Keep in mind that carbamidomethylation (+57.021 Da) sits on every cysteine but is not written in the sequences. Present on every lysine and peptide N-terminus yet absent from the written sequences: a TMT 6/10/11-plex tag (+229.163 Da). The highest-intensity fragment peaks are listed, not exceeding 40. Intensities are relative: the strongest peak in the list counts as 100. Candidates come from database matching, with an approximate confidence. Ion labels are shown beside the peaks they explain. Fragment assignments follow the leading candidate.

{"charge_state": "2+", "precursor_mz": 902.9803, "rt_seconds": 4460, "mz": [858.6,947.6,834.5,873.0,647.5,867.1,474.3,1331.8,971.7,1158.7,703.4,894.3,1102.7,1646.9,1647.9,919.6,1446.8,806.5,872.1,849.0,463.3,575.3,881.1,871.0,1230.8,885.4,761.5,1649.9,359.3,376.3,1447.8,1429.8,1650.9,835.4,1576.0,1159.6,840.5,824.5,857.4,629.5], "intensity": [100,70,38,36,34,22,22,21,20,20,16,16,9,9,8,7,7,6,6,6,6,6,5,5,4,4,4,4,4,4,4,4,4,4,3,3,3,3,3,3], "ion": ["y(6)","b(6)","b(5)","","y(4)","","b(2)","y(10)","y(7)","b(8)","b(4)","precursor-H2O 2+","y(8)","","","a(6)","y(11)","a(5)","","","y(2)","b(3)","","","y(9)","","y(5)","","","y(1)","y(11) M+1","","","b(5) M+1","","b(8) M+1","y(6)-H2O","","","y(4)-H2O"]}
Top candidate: EDTQMLPNPSSK
ID confidence: 99%
Modified residues: only the fixed ones; Formula: C71[13C]8H131N17[15N]2O26S; Error: +1.0 ppm; Bonds covered: 10 of 11; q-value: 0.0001; Taxon: Homo sapiens; Precursor neutral mass: 1803.946 Da; Stretches of unproven order: P9-S10

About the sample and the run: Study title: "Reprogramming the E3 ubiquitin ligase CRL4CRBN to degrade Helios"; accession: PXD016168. Sample: Homo sapiens. Experimental condition: run type: fraction series; strain: Jurkat; material: cells; health: T-cell acute lymphoblastic leukemia cell line; time: 4 hours; tmt channels: vehicle (DMSO) x3, ALV1 1 µM, ALV2 1 µM; fraction: 19. Cleaved with trypsin. Instrument: Orbitrap Fusion Lumos, CID. Fragment masses are of low resolution, good to about 0.5 m/z.